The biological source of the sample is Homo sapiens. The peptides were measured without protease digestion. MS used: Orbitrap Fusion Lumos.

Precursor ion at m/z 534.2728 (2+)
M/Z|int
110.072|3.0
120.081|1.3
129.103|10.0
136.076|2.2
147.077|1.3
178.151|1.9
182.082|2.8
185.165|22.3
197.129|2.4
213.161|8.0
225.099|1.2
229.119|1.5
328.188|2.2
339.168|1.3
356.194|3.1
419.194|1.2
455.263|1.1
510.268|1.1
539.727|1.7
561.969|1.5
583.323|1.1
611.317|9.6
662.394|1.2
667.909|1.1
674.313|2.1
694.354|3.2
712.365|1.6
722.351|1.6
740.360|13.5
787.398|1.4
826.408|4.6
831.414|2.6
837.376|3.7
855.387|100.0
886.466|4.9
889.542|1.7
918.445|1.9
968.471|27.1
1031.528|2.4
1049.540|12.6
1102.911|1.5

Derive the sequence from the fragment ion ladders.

For precursor m/z 534.2728 and charge 2+: neutral mass 1066.531 Da.

y series, reading in from the C-terminus, initial value water plus a proton (19.018):
y1 182.082: +163.064 = Y
y? 510.268: +328.186 = a stretch that the mass alone does not identify
y? 611.317: +101.049 = T
y? 740.360: +129.043 = E
y? 855.387: +115.027 = D
y? 968.471: +113.084 = L/I
MH+ minus the last y ion: 99.07 = V

b series | from N-terminus | start H+ (1.007):
b2 213.161: +212.154 = a gap that may be L/I + V (this step gives no order)
b3 328.188: +115.027 = D
b? 886.466: +558.278 = a stretch that the mass alone does not identify
MH+ less water exceeds the last b ion by 163.06, corresponding to Y

Result: VLDET<328.186>Y, incomplete where a mass is shown. Leu and Ile weigh the same, so both are written L.

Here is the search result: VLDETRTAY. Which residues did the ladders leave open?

328.186: RTA, 328.186 by calculation
The whole peptide comes to 1066.529 Da, against 1066.531 measured.

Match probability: 0.99
Matched peaks: 182.082 -> y1, 510.268 -> y4, 611.317 -> y5, 740.360 -> y6, 855.387 -> y7, 968.471 -> y8, 213.161 -> b2, 328.188 -> b3, 886.466 -> b8, 722.351 -> y6-H2O, 837.376 -> y7-H2O, 419.194 -> y7-H2O^2+, 185.165 -> a2, 229.119 -> internal LD, 136.076 -> imm Y